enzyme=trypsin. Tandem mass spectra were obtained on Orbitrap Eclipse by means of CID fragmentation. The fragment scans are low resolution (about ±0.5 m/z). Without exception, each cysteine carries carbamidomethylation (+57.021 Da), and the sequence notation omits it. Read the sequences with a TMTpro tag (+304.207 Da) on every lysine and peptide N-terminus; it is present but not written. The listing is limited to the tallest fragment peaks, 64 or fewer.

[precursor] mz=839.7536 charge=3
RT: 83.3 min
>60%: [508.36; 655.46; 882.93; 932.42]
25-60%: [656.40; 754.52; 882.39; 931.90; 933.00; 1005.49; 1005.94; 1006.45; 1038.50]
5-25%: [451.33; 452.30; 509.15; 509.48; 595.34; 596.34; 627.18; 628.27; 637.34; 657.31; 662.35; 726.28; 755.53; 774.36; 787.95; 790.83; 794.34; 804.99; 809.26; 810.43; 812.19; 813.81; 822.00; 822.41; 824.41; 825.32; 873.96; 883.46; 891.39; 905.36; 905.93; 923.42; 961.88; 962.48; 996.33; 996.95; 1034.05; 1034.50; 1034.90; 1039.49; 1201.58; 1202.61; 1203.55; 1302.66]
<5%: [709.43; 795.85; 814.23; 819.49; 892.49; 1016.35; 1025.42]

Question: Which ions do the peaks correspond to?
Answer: 451.33 (y1), 452.30 (y1 iso1), 508.36 (y2), 637.34 (y3-H2O), 655.46 (y3), 656.40 (y3 iso1), 754.52 (y4), 755.53 (y4 iso1), 804.99 (y11-H2O(2+)), 882.39 (b13(2+)), 891.39 (b6), 892.49 (b6 iso1), 932.42 (b14(2+)), 962.48 (y14(2+)), 1005.49 (b15(2+)), 1034.05 (b16(2+)), 1038.50 (b7), 1039.49 (b7 iso1), 1201.58 (b8), 1202.61 (b8 iso1), 1302.66 (b9)

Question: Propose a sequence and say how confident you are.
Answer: SDSPEAFYTCSDVVFGK
Certainty: 0.99
Other contenders: none close

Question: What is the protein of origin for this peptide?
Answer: Putative cellulose-binding protein (KY5_1615, A0A291Q569), residues 195 to 211.

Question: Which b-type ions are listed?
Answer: b6, b7, b8, b9, b13, b14, b15 and b16.

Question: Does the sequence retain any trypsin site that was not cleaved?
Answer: None were missed.

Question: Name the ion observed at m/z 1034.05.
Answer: m/z 1034.05 = b16(2+); the first 16 residues (SDSPEAFYTCSDVVFG), charge 2+.